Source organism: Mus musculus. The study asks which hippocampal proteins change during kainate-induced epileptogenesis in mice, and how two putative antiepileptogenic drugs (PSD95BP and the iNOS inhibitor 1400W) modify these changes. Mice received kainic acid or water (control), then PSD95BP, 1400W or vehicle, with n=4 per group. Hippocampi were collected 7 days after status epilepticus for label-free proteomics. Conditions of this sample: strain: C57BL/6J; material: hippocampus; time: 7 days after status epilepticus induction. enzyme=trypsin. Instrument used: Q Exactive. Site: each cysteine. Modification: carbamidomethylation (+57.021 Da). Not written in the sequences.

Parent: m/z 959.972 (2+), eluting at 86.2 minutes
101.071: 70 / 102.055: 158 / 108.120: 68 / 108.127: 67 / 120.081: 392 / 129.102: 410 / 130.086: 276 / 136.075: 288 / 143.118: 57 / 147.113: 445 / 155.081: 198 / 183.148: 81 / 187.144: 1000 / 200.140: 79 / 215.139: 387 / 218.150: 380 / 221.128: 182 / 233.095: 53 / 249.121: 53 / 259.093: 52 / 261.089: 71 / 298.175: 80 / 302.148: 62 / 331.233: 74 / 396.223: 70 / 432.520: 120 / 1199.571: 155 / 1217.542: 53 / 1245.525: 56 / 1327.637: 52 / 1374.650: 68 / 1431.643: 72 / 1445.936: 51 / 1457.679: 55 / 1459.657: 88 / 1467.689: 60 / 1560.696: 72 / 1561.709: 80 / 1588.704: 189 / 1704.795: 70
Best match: TITFEQFQEALEELAK and a sodium ion in place of a proton (+21.982 Da), position not fixed by the fragments
Reliability: 90%
Source protein: Tubulin polymerization-promoting protein (Tppp, Q7TQD2); Protein positions: 109-124; Measured neutral mass: 1917.929 Da
Fragment annotation:
* 187.144 = a2
* 147.113 = y1
* 129.102 = y1-H2O
* 120.081 = F immonium
* 215.139 = b2
* 218.150 = y2
* 130.086 = y1-NH3
* 1588.704 = b13
* 221.128 = TF-CO internal
* 102.055 = E immonium
* 1199.571 = y10
* 1459.657 = b12
* 298.175 = b3-H2O
* 200.140 = y2-H2O
* 331.233 = y3
* 101.071 = Q immonium
* 1704.795 = y14
* 249.121 = TF internal
* 1217.542 = b10
* 259.093 = EE internal
* 1327.637 = y11